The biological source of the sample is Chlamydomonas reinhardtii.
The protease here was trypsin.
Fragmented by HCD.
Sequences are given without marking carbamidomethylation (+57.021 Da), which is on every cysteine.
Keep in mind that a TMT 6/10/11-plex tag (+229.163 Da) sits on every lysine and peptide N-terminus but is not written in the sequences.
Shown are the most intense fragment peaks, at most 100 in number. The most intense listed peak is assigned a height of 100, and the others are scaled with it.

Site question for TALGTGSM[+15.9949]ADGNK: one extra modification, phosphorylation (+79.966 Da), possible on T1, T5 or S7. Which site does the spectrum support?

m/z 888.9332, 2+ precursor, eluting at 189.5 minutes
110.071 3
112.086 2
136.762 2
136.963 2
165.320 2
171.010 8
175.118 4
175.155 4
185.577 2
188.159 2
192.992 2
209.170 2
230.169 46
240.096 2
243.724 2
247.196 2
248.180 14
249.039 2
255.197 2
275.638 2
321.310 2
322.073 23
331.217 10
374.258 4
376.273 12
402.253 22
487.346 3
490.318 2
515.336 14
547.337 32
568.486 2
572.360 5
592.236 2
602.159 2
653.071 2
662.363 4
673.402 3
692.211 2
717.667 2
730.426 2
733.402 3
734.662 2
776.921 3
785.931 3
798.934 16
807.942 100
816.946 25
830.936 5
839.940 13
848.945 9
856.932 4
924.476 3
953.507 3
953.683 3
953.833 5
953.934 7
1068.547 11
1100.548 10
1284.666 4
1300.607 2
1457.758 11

site: S7 | peptide: TALGTGS[+79.9663]M[+15.9949]ADGNK. b5 at 673.402 and b6 at 730.426 will fit S7 but will not fit T5. Supporting ion data: b1 at 331.217, b2 at 402.253 and b3 at 515.336. Fit: S7, not T1.

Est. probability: 99%
Fragment assignments: 376.273 is y1; 490.318 is y2; 547.337 is y3; 662.363 is y4; 733.402 is y5; 331.217 is b1; 402.253 is b2; 515.336 is b3; 572.360 is b4; 673.402 is b5; 730.426 is b6; 374.258 is a2; 487.346 is a3; 839.940 is precursor-H3PO4^2; 856.932 is precursor-CH4SO^2; 230.169 is cleaved tag